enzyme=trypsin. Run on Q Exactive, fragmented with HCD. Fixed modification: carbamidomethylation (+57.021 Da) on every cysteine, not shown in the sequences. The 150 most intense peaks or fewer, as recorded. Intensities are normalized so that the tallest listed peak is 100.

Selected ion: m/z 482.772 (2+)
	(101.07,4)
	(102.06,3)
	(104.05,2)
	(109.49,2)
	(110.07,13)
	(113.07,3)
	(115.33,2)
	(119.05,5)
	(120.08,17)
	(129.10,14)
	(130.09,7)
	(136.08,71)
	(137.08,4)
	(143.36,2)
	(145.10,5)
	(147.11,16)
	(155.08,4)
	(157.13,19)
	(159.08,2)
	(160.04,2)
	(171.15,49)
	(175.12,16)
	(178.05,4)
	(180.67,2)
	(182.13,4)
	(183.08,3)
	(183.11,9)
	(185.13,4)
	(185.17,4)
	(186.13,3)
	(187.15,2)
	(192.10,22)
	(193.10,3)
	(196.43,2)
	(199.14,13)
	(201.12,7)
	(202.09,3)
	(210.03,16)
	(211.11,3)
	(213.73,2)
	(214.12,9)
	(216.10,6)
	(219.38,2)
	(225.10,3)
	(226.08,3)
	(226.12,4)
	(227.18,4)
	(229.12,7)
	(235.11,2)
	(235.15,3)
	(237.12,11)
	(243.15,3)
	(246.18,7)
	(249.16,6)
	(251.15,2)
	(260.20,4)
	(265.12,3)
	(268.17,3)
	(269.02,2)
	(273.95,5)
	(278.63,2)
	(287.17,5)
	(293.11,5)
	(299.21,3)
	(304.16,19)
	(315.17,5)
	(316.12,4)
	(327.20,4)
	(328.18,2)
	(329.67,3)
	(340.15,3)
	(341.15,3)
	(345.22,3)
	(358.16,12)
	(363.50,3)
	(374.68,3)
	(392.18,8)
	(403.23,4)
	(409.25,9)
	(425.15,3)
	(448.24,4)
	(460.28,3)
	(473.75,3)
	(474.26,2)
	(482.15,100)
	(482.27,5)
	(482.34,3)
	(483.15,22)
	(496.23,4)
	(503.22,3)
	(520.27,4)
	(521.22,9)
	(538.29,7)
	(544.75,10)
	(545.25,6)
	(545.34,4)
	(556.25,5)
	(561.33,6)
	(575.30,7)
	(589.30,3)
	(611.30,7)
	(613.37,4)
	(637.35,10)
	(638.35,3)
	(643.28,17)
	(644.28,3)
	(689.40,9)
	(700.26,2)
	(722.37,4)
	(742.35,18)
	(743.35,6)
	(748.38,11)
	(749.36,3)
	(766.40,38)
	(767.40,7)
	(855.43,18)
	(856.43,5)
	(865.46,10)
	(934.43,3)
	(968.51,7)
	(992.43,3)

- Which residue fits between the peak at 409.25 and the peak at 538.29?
  The gap equals 129.04 and corresponds to glutamate (E), which has a residue mass of 129.04.

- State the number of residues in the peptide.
  Length: 8 residues.

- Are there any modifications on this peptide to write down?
  No reportable modification.

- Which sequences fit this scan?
  VVEVEYVK (99%)

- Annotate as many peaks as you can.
  147.11 = y1 | 246.18 = y2 | 409.25 = y3 | 538.29 = y4 | 637.35 = y5 | 766.40 = y6 | 865.46 = y7 | 199.14 = b2 | 328.18 = b3 | 129.10 = y1-H2O | 130.09 = y1-NH3 | 520.27 = y4-H2O | 748.38 = y6-H2O | 749.36 = y6-NH3 | 171.15 = a2 | 474.26 = prec-NH3 2+ | 340.15 = internal EVE-H2O | 358.16 = internal EVE | 392.18 = internal VEY | 521.22 = internal EVEY | 102.06 = imm(E) | 136.08 = imm(Y) | 137.08 = imm(Y) iso1 | 638.35 = y5 iso1 | 767.40 = y6 iso1
Likely also present: YTGGVILVSHDER/3 at m/z 482.58, with 175.12 = y1 | 265.12 = b2 | 304.16 = y2 | 556.25 = y4 | 643.28 = y5 | 742.35 = y6 | 855.43 = y7 | 968.51 = y8